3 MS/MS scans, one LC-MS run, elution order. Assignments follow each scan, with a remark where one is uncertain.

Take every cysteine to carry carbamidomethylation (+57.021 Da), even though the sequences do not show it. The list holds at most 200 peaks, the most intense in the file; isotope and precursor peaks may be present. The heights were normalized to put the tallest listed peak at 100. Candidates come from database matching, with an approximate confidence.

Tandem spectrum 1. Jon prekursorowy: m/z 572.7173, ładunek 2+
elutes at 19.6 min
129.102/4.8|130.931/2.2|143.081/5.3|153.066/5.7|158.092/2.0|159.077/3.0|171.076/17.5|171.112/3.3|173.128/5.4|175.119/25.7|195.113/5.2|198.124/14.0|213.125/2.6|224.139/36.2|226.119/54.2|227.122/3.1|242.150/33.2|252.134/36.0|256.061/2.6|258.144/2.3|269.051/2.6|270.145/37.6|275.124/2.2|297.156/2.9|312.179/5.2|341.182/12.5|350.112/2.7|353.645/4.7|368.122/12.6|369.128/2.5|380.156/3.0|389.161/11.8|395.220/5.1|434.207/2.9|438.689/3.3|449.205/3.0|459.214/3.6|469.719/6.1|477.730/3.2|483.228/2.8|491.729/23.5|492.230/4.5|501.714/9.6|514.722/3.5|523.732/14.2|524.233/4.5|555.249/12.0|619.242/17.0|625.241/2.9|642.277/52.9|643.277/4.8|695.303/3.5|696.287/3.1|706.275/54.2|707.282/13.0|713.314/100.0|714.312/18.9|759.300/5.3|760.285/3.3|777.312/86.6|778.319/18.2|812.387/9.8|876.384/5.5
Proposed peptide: S[Phospho]TVASCM[Oxidation]HR (0.50); alternatively ST[Phospho]VASCM[Oxidation]HR (0.45)
Marked peaks (best match):
175.119: y1
312.179: y2
459.214: y3
619.242: y4
706.275: y5
353.645: y5^2+
777.312: y6
389.161: y6^2+
876.384: y7
438.689: y7^2+
269.051: b2
368.122: b3
158.092: y1-17
555.249: y4-64
642.277: y5-64
713.314: y6-64
759.300: y6-18
760.285: y6-17
380.156: y6-18^2+
812.387: y7-64
171.076: b2-98
270.145: b3-98
350.112: b3-18
341.182: b4-98
523.732: precursor-98^2+
159.077: int. AS
171.112: int. VA
258.144: int. VAS
369.128: b3 13C
524.233: precursor-98^2+ 13C
643.277: y5-64 13C
707.282: y5 13C
714.312: y6-64 13C
778.319: y6 13C

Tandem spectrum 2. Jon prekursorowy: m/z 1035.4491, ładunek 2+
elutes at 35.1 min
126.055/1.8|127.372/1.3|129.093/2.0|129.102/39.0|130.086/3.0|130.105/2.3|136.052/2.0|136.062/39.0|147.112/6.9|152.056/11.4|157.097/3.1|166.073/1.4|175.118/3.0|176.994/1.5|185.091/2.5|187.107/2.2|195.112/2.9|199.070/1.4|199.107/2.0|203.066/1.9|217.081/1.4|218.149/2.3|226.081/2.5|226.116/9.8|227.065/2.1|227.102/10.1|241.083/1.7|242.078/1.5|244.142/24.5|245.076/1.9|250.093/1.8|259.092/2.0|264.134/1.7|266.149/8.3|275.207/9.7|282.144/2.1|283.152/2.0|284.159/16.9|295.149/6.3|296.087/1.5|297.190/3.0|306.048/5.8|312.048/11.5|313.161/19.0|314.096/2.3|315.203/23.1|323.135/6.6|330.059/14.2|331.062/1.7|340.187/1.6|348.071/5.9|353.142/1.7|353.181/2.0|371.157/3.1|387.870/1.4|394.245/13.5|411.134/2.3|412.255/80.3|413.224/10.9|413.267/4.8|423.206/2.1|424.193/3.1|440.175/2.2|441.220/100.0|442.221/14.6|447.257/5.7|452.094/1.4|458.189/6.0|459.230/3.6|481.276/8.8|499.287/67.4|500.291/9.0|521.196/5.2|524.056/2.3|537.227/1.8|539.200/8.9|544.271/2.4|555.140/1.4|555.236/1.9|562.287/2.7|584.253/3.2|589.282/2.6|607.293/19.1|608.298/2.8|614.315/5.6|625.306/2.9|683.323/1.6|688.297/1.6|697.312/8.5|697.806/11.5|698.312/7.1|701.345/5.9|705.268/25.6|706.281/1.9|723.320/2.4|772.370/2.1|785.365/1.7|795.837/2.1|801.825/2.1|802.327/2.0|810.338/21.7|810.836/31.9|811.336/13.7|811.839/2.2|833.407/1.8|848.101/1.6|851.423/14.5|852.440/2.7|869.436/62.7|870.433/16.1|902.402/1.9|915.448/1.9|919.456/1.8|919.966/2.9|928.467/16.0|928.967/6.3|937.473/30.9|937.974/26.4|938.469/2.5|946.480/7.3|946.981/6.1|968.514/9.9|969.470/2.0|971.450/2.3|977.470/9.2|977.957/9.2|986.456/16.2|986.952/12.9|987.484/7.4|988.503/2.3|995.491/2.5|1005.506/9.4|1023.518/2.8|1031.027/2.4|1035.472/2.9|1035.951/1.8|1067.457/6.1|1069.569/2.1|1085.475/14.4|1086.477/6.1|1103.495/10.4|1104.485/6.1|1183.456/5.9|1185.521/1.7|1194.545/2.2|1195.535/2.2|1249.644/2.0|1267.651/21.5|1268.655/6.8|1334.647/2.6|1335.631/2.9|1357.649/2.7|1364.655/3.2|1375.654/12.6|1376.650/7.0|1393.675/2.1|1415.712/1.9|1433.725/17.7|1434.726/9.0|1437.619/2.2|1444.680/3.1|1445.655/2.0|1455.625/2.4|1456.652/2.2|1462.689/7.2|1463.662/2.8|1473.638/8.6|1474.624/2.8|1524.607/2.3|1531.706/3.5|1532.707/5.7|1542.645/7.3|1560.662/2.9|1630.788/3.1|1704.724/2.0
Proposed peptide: RSS[Phospho]QPS[Phospho]PTTVPASDSPPAK (0.60); alternatively RS[Phospho]SQPS[Phospho]PTTVPASDSPPAK (0.35)
Marked peaks (best match):
147.112: y1
218.149: y2
315.203: y3
412.255: y4
499.287: y5
614.315: y6
701.345: y7
869.436: y9
968.514: y10
1267.651: y13
1531.706: y15
244.142: b2
411.134: b3
539.200: b4
129.102: y1-18
130.086: y1-17
297.190: y3-18
394.245: y4-18
481.276: y5-18
851.423: y9-18
1249.644: y13-18
1433.725: y15-98
313.161: b3-98
441.220: b4-98
705.268: b6-98
1103.495: b10-98
1183.456: b10-18
1473.638: b14-98
1560.662: b15-98
986.456: precursor-98^2+
157.097: int. SP-28
185.091: int. SP
195.112: int. PP
199.107: int. PT
203.066: int. SD
226.116: int. QP
264.134: int. SPP-18
266.149: int. PPA
282.144: int. SPP
353.181: int. SPPA
371.157: int. PASD
458.189: int. PASDS
555.236: int. PASDSP
130.105: y1-18 13C
442.221: b4-98 13C
500.291: y5 13C
870.433: y9 13C
986.952: precursor-98^2+ 13C
1268.655: y13 13C
1434.726: y15-98 13C
1532.707: y15 13C

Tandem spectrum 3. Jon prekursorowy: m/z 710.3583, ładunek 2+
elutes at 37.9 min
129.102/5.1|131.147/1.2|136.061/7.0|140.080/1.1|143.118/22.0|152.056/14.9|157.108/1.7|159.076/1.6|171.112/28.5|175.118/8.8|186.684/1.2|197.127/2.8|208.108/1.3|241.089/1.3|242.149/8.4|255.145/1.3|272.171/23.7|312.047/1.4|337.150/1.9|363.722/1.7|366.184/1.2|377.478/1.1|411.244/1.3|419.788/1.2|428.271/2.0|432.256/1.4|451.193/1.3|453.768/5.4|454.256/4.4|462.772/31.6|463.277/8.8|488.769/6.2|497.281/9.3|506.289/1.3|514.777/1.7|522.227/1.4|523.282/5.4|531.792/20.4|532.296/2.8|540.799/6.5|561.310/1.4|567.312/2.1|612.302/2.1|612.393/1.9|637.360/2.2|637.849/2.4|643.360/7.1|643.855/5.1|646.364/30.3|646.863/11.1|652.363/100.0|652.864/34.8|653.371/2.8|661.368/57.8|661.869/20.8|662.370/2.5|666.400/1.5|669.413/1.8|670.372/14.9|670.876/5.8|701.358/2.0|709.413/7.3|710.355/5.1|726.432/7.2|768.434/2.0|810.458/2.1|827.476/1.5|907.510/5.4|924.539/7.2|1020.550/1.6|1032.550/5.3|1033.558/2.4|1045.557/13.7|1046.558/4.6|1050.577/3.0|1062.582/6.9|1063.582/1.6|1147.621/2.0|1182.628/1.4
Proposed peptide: GLASS[Phospho]PTGGALRPR (0.90); alternatively GLAS[Phospho]SPTGGALRPR (0.10)
Backbone bonds with an ion: 10 of 13
Marked peaks (best match):
175.118: y1
272.171: y2
428.271: y3
612.393: y5
669.413: y6
726.432: y7
363.722: y7^2+
827.476: y8
924.539: y9
462.772: y9^2+
171.112: b2
242.149: b3
157.108: y1-18
255.145: y2-17
411.244: y3-17
810.458: y8-17
907.510: y9-17
453.768: y9-18^2+
454.256: y9-17^2+
497.281: y10-98^2+
540.799: y11-98^2+
1050.577: b12-98
1147.621: b13-98
143.118: a2
661.368: precursor-98^2+
701.358: precursor-18^2+
710.355: precursor^2+
159.076: int. AS
463.277: y9^2+ 13C
661.869: precursor-98^2+ 13C
662.370: precursor-98^2+ 13C2

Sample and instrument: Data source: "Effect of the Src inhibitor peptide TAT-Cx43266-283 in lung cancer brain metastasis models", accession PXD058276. Material from Mus musculus was analysed. The study tests whether the Src inhibitor peptide TAT-Cx43266-283 acts against lung cancer brain metastasis, using cancer stem cells from the murine LLC lung cancer line in vitro and as intracranial implants in immunocompetent mice. Phosphoproteomics of cells or brain tumour tissue was used to find signalling pathways changed by the peptide. Recorded for this sample: extract: phosphopeptides (titanium dioxide enrichment). Protein cleavage by trypsin. The mass spectrometer was Q Exactive.